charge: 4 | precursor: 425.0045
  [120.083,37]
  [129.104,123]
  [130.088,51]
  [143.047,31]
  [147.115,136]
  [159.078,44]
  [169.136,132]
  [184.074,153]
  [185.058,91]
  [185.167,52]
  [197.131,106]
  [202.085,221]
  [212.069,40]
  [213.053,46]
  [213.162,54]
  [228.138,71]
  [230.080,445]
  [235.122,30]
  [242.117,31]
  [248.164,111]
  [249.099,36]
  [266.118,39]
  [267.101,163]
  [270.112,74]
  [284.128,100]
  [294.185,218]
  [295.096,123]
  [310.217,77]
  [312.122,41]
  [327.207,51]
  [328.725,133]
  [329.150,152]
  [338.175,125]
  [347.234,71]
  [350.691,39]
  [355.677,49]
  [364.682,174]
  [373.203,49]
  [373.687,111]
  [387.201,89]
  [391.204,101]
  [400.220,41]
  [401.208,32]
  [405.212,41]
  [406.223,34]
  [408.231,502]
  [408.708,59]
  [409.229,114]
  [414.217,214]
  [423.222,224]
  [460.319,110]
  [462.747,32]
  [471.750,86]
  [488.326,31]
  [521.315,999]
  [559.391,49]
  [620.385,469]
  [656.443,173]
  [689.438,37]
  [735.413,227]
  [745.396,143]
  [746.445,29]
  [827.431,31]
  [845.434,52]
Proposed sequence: PHTAHTTVPVPVIVTK (99%)
PTMs: none
Calculated monoisotopic mass: 1695.9672 Da
Bonds covered: 10 of 15
Precursor neutral mass: 1695.989 Da
Explained peaks: [(129.10, "y1-H2O"), (130.09, "y1-NH3"), (147.12, "y1"), (235.12, "b2"), (248.16, "y2"), (294.19, "int. PVP"), (310.22, "int. PVI"), (328.73, "y6^2"), (347.23, "y3"), (364.68, "b7-H2O^2"), (373.69, "b7^2"), (414.22, "b8-H2O^2"), (423.22, "b8^2"), (460.32, "y4"), (462.75, "b9-H2O^2"), (471.75, "b9^2"), (559.39, "y5"), (656.44, "y6"), (827.43, "b8-H2O"), (845.43, "b8")]

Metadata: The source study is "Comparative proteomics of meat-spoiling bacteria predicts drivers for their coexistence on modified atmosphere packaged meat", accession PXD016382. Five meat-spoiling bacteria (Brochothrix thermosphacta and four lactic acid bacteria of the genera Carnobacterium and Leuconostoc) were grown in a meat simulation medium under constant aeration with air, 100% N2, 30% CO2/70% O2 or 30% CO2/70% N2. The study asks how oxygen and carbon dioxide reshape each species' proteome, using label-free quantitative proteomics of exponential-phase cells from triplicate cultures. Recorded for this sample: material: bacterial cells; medium: meat simulation medium; time: exponential growth phase. Cleavage enzyme: trypsin. Spectra were recorded on Q Exactive HF-X using HCD fragmentation.